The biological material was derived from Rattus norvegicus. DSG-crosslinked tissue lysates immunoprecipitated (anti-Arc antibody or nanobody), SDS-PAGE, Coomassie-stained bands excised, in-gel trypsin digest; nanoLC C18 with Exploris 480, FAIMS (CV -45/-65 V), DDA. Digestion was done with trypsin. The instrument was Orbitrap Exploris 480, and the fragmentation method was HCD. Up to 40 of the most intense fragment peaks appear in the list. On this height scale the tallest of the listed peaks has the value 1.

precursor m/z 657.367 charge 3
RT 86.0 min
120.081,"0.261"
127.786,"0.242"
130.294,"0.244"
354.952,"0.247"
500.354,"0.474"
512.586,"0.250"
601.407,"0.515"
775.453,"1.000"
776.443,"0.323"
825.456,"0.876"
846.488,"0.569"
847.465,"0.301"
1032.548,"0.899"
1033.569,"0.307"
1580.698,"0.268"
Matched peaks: y4 = 500.354 | y5 = 601.407 | y6 = 775.453 | y7 = 846.488 | y9 = 1032.548 | b8 = 825.456 | imm(F) = 120.081
Assignment: LIHFSGVALGEAC(pam)TIVLR
Posterior probability: 40%
Neutral mass: 1969.079 Da